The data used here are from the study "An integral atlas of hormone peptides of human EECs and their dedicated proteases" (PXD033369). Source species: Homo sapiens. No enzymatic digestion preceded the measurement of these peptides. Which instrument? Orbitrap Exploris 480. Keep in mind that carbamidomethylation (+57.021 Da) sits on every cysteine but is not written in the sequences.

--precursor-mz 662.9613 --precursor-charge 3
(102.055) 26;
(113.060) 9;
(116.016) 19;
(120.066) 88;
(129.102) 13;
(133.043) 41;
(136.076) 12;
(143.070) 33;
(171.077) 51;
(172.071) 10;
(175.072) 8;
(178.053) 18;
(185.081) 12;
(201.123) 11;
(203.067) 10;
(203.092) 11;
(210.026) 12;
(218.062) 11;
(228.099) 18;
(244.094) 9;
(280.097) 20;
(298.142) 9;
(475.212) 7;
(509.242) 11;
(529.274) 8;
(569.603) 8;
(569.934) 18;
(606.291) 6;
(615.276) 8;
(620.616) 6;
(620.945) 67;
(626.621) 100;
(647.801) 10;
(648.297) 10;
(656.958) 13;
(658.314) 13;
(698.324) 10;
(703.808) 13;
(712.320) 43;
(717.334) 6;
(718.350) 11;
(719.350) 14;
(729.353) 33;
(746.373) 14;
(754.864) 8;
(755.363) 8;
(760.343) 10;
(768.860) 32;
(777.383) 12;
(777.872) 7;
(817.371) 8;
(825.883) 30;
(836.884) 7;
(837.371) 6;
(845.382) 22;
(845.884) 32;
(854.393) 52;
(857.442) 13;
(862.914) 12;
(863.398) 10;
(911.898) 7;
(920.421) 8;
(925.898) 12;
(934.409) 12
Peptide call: DSLGREAKCYNELNGCT 99%
Elemental formula: C79H127N25O31S2
Monoisotopic mass: 1985.8571 Da
Error: +2.5 ppm
Explained intensity: 53%
Bond coverage: 12 of 16
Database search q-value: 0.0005
From protein: Serine protease inhibitor Kazal-type 1 (SPINK1, P00995)
Position in protein: 24-40
Protein's organism: Homo sapiens
Precursor neutral mass: 1985.862 Da
Assigned peaks: 120.066 (y1), 280.097 (y2), 203.067 (b2), 529.274 (b5), 658.314 (b6), 729.353 (b7), 857.442 (b8), 509.242 (b9++), 647.801 (b11++), 712.320 (b12++), 768.860 (b13++), 825.883 (b14++), 854.393 (b15++), 934.409 (b16++), 102.055 (y1-H2O), 298.142 (b3-H2O), 703.808 (b12-NH3++), 760.343 (b13-NH3++), 817.371 (b14-NH3++), 845.382 (b15-H2O++), 845.884 (b15-NH3++), 925.898 (b16-NH3++), 175.072 (a2), 656.958 (parent-H2O+++), 172.071 (internal NG), 201.123 (internal SL), 218.062 (internal GC), 244.094 (internal NE), 133.043 (C(cam) immonium), 136.076 (Y immonium), 648.297 (b11++ 13C)